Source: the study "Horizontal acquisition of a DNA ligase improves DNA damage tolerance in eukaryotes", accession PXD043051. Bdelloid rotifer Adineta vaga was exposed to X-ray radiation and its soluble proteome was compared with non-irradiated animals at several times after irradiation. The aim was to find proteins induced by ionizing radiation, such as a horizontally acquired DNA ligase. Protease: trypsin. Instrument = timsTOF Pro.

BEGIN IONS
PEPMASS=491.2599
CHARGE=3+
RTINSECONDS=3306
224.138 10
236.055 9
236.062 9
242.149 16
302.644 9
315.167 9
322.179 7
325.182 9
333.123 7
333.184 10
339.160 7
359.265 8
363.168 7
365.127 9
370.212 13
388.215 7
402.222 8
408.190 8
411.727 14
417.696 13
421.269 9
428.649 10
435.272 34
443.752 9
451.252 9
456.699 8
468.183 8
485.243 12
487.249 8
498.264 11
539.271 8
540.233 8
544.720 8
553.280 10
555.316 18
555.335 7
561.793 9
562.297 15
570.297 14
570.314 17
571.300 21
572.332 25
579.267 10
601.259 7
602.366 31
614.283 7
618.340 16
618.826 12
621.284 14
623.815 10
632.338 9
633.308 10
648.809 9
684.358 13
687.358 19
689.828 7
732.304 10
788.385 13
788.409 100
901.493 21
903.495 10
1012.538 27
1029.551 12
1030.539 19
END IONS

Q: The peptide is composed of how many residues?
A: It has 12 residues.

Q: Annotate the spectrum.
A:
435.27	y3 +IFR
572.33	y4 +H
687.36	y5 +D
788.41	y6 +T
901.49	y7 +I
451.25	y7++
1029.55	y8 +Q
315.17	b3 +SNL
570.30	y9-H2O++
553.28	b5-H2O
370.21	int LQQ

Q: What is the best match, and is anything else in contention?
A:
1. SNLQQITDHIFR (firm, 99%)

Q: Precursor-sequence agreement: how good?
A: By calculation the m/z is 491.2599, which means an error of 0.0 ppm.

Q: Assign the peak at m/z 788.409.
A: You are looking at y6 at m/z 788.409, which corresponds to the last 6 residues (TDHIFR), charge 1+.